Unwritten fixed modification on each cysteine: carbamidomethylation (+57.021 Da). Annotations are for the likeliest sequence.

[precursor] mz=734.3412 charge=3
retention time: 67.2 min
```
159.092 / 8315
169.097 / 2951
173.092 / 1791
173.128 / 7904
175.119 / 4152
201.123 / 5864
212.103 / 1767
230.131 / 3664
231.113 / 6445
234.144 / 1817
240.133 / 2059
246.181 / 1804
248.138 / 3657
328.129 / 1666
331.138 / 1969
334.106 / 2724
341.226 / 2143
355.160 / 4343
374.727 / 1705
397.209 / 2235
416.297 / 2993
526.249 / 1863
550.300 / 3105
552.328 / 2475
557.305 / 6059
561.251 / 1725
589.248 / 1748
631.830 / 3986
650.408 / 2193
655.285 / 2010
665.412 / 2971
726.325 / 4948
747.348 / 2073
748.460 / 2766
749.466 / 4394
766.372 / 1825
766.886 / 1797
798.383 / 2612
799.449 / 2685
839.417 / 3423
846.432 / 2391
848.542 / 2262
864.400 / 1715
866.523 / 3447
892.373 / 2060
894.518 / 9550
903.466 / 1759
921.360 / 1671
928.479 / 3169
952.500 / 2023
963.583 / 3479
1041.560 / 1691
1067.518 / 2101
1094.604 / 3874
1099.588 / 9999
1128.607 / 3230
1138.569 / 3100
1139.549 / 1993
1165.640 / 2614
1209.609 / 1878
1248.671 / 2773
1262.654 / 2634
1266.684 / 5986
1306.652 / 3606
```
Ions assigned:
246.181: y2 +VK
903.466: y7
1099.588: y9 +PV
550.300: y9^2
1262.654: y10 +Y
631.830: y10^2
798.383: y13^2 +AM[+15.9949]D
589.248: b5-NH3
921.360: b8-H2O
248.138: a2
331.138: internal SGW
334.106: internal AM[+15.9949]D
159.092: immonium W
Putative peptide: QFSGWAM[+15.9949]DYPVWRDEAVK (90%)
Mods: oxidation on M7 | Formula: C101H141N25O29S | Monoisotopic mass: 2200.0048 Da | Error: -1.4 ppm | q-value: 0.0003 | Protein match: Heme-binding protein 2 (DPMN_129948, A0A9D4H5Q2) | Location: 106-123 | Taxon: Dreissena polymorpha | Residues whose order the peaks leave open: Q1-W5, A6-D8, P10-V11, W12-A16, V17-K18
Likely also present: TVTAMDVVYALKR [z=2] - y1 175.119, b2 201.123, y3 416.297, y6 749.466, y7 848.542, y9 1094.604, y10 1165.640, y11 1266.684

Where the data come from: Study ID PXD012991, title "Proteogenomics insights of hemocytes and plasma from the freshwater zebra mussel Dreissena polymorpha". Derived from Dreissena polymorpha. The digest was prepared with trypsin. Measurements were performed with Q Exactive as the instrument.